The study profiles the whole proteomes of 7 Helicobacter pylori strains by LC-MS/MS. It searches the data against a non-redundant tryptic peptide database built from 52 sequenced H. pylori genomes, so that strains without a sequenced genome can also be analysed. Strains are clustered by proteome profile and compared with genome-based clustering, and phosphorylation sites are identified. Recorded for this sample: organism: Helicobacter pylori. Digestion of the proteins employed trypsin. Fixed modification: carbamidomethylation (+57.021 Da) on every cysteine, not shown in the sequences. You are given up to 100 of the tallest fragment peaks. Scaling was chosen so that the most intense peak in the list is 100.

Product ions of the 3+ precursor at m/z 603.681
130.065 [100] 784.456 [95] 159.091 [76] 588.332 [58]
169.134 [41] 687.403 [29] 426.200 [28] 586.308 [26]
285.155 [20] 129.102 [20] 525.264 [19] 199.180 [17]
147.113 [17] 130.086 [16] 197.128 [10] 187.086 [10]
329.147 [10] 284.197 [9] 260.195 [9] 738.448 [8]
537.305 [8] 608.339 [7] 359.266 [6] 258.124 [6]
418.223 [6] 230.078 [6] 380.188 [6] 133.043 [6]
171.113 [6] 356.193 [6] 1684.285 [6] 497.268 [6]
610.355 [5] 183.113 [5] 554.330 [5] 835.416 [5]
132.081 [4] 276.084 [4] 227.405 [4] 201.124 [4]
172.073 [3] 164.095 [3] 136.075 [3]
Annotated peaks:
y1 +K: 147.113
y2 +L: 260.195
y3 +V: 359.266
y6 +GGD: 588.332
y7 +V: 687.403
y8 +P: 784.456
b2 +IG: 171.113
b3 +I: 284.197
b6 +VNG: 554.330
b8 +LA: 738.448
y1-H2O: 129.102
y1-NH3: 130.086
b6-NH3: 537.305
PV-CO internal: 169.134
NG internal: 172.073
PV internal: 197.128
GGD internal: 230.078
AW internal: 258.124
NGL internal: 285.155
VGGD internal: 329.147
NGLA internal: 356.193
PVGGD internal: 426.200
PVGGDV internal: 525.264
Imm-W: 159.091
Ranking:
1. IGIVNGLAWTPVGGDVLK	confident, 99%
Chemical formula: C84H137N21O23
Explained intensity: 69%
Backbone bonds with an ion: 10 of 17
Protein: Lon protease (lon, P55995)
Species: Helicobacter pylori
Residues the ladder does not order: I1-G2, V4-G6, L7-A8, W9-T10, G13-D15